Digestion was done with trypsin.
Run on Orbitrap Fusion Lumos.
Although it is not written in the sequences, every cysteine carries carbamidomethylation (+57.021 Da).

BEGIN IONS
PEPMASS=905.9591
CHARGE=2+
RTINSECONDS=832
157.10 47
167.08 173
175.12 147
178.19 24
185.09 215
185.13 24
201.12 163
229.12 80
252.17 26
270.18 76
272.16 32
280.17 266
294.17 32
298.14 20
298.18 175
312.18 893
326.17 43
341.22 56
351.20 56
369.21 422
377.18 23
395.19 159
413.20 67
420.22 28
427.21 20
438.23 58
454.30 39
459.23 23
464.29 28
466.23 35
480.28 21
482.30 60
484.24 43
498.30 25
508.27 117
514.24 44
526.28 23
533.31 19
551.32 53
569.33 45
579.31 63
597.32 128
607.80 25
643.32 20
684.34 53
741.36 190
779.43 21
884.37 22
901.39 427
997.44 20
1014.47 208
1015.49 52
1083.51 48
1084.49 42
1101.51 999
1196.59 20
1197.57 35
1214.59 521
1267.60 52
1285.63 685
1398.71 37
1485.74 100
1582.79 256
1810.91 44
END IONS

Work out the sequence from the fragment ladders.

Neutral precursor mass: 1809.904 Da, from m/z 905.9591 at charge 2+.

y series, read from the C-terminus, starting from water plus a proton (19.018):
y1 175.12: +156.10 = R
y2 312.18: +137.06 = H
y3 427.21: +115.03 = D
y4 514.24: +87.03 = S
y6 684.34: +170.10 = perhaps A + V, or G + L/I (order unknown)
y7 741.36: +57.02 = G
y8 901.39: +160.03 = C(+57.02)
y9 1014.47: +113.08 = L/I
y10 1101.51: +87.04 = S
y11 1214.59: +113.08 = L/I
y12 1285.63: +71.04 = A
y13 1398.71: +113.08 = L/I
y14 1485.74: +87.03 = S
y15 1582.79: +97.05 = P
Last y ion to MH+: 228.12 = perhaps D + L/I, or E + V (order unknown)

The b-ion series, read from the N-terminus, with a start of 1.007 (one proton):
b2 229.12: +228.11 = perhaps D + L/I, or E + V, or M + P (order unknown)
b3 326.17: +97.05 = P
b4 413.20: +87.03 = S
b5 526.28: +113.08 = L/I
b6 597.32: +71.04 = A

Partial sequence: {228.11}PSLALSLCG{170.10}SDHR. Any L could be I.

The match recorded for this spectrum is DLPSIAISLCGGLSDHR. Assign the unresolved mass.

Gap 228.11 -> DL (228.111)
Gap 170.10 -> GL (170.106)
Its calculated mass is 1809.904 Da, and the precursor gives 1809.904.

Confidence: 99%
Fragment ions: int(PS-CO) at 157.10, int(PS-H2O) at 167.08, y1 at 175.12, int(PS) at 185.09, int(IA) at 185.13, a2 at 201.12, b2 at 229.12, int(SIA) at 272.16, y2-H2O at 294.17, a3 at 298.18, y2 at 312.18, b3 at 326.17, int(PSIA) at 369.21, b4-H2O at 395.19, b4 at 413.20, y3 at 427.21, int(PSIAI) at 482.30, b5-H2O at 508.27, y4 at 514.24, b5 at 526.28, a6 at 569.33, b6-H2O at 579.31, b6 at 597.32, y11²⁺ at 607.80, y12²⁺ at 643.32, y6 at 684.34, y7 at 741.36, b8-H2O at 779.43, y8-NH3 at 884.37, y8 at 901.39, y9-NH3 at 997.44, y9 at 1014.47, y10-H2O at 1083.51, y10-NH3 at 1084.49, y10 at 1101.51, y11-H2O at 1196.59, y11-NH3 at 1197.57, y11 at 1214.59, y12-H2O at 1267.60, y12 at 1285.63, y13 at 1398.71, y14 at 1485.74, y15 at 1582.79, precursor at 1810.91